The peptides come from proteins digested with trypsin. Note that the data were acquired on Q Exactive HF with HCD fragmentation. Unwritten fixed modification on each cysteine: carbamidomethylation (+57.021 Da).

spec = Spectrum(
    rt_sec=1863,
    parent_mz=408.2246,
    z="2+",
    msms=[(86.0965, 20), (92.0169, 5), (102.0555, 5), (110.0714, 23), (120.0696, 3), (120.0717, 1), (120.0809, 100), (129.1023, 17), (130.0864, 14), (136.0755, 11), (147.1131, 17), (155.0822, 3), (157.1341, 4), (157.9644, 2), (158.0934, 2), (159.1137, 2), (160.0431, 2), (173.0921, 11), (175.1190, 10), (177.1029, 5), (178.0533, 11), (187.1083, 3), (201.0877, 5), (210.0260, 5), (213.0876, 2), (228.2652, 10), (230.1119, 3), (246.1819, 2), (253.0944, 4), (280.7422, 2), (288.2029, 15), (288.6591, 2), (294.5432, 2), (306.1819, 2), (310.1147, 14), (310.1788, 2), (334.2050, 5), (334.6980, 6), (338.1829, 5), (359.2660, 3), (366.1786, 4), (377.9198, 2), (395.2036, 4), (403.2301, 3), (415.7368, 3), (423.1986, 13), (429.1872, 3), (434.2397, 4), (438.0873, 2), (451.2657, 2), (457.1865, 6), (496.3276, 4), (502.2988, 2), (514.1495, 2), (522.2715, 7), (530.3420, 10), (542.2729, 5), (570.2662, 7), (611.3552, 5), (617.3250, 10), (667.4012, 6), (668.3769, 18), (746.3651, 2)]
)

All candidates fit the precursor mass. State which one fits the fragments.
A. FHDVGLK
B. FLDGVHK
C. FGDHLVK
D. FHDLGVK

C

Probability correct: 0.99
Fragment annotation:
mz,ion
147.1131,y1
246.1819,y2
359.2660,y3
496.3276,y4
611.3552,y5
306.1819,y5++
668.3769,y6
334.6980,y6++
457.1865,b4
570.2662,b5
129.1023,y1-H2O
130.0864,y1-NH3
177.1029,a2
542.2729,a5
253.0944,int(DH)
310.1147,int(GDH)
366.1786,int(DHL)
423.1986,int(GDHL)
86.0965,Imm-L/I
110.0714,Imm-H
120.0809,Imm-F